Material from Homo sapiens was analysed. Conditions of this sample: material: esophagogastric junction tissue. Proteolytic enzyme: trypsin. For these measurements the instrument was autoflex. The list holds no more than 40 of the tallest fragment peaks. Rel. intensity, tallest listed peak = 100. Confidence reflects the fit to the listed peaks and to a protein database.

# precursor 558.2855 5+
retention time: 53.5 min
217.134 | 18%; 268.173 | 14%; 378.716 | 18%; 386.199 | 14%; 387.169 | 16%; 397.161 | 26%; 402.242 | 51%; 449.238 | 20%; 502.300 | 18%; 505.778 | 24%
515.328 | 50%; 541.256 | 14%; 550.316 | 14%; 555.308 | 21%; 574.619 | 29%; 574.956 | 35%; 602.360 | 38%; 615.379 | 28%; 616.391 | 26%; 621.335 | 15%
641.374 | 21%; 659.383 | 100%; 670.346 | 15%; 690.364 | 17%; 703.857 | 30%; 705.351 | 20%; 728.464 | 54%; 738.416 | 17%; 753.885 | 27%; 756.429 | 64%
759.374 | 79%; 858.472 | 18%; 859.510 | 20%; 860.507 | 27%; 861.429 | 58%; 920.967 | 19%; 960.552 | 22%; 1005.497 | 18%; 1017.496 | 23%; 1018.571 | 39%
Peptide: GPLQHHNLLVC[Carbamidomethyl]HVTDFYPGSIQVR
Confidence in the match: 90%
Formula: C125H191N37O34S; Backbone bonds with an ion: 11 of 23; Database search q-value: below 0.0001; Neutral mass: 2786.391 Da
Explained peaks: 659.383 (y6), 756.429 (y7), 861.429 (b15++), 402.242 (y3), 515.328 (y4), 602.360 (y5), 574.956 (b15+++ M+1), 703.857 (b12++), 574.619 (b15+++), 397.161 (int(VC[Carbamidomethyl]H)), 505.778 (b9++), 641.374 (y6-H2O), 555.308 (b10++), 449.238 (b8++), 378.716 (y7++), 738.416 (y7-H2O), 670.346 (b6)